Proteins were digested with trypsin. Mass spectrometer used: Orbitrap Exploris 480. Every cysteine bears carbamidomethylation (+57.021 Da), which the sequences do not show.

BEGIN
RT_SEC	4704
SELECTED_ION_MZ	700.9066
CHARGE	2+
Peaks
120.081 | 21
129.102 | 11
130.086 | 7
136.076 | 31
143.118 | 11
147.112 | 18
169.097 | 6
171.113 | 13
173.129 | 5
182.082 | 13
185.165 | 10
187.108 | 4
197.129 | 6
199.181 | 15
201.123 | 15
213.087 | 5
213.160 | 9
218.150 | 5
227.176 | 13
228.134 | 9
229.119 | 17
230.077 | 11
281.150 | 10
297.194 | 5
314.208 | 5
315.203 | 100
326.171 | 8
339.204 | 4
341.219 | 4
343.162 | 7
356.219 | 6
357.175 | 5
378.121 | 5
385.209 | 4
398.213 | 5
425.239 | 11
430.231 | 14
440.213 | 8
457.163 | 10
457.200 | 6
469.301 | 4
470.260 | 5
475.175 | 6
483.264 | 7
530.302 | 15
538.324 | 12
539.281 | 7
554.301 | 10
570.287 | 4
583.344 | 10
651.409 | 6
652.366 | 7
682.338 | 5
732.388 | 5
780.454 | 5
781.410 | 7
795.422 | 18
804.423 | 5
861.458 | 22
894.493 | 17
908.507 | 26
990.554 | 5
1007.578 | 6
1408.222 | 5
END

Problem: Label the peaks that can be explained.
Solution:
136.076  imm. Y
908.507  b8
795.422  b7
199.181  a2
182.082  y1
227.176  b2
538.324  int(PDLVL)
425.239  int(PDLV)
583.344  b5
281.150  y2
440.213  int(LNPD)
326.171  int(PDL)
356.219  b3
1007.578  b9
357.175  int(ELN)
990.554  b9-NH3
470.260  int(IELN)
469.301  b4

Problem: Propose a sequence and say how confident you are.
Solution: IIELNPDLVLVY (99%)